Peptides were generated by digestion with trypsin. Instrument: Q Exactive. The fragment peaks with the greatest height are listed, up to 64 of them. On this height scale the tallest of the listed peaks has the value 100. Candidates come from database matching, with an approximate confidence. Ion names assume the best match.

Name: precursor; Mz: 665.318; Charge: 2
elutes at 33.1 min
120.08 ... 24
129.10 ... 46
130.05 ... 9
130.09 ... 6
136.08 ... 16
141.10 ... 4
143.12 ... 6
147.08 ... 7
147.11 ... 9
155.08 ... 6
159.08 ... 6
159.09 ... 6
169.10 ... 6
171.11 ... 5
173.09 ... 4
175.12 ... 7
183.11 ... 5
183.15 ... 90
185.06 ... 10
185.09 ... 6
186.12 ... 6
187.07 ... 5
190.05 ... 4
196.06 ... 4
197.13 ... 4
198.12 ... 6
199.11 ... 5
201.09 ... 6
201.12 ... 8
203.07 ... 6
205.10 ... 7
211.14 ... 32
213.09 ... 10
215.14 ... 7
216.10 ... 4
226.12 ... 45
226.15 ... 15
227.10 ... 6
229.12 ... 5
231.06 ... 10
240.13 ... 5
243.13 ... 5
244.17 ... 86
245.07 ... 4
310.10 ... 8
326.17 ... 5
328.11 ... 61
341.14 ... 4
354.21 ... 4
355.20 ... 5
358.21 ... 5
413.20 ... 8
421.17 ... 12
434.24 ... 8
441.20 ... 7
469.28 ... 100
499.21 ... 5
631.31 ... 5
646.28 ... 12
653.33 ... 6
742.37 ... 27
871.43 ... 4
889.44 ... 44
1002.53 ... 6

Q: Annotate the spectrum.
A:
m/z 147.11: y1 +K
m/z 244.17: y2 +P
m/z 469.28: y4 +PQ
m/z 742.37: y7 +GTD
m/z 889.44: y8 +F
m/z 1002.53: y9 +I
m/z 231.06: b2 +DD
m/z 328.11: b3 +P
m/z 441.20: b4 +I
m/z 129.10: y1-18
m/z 130.09: y1-17
m/z 226.15: y2-18
m/z 354.21: y3-18
m/z 355.20: y3-17
m/z 871.43: y8-18
m/z 310.10: b3-18
m/z 203.07: a2
m/z 413.20: a4
m/z 159.08: internal-GT
m/z 183.15: internal-PI-28
m/z 185.09: internal-DP-28
m/z 198.12: internal-PQ-28
m/z 205.10: internal-FG
m/z 211.14: internal-PI
m/z 213.09: internal-DP
m/z 226.12: internal-PQ
m/z 326.17: internal-DPI
m/z 341.14: internal-DPQ
m/z 358.21: internal-PIF
m/z 421.17: internal-FGTD
m/z 631.31: internal-PIFGTD
m/z 120.08: immonium F

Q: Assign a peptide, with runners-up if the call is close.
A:
1. DDPIFGTDPQPK, 0.99

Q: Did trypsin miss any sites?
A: Zero.

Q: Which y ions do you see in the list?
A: y1, y2, y4, y7, y8 and y9.

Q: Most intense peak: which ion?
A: It is y4 at m/z 469.28: the last 4 residues (PQPK), charge 1+.

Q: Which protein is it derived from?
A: Extracellular metalloprotease (CC77DRAFT_1040447, A0A177DM86, Alternaria alternata), residues 243 to 254.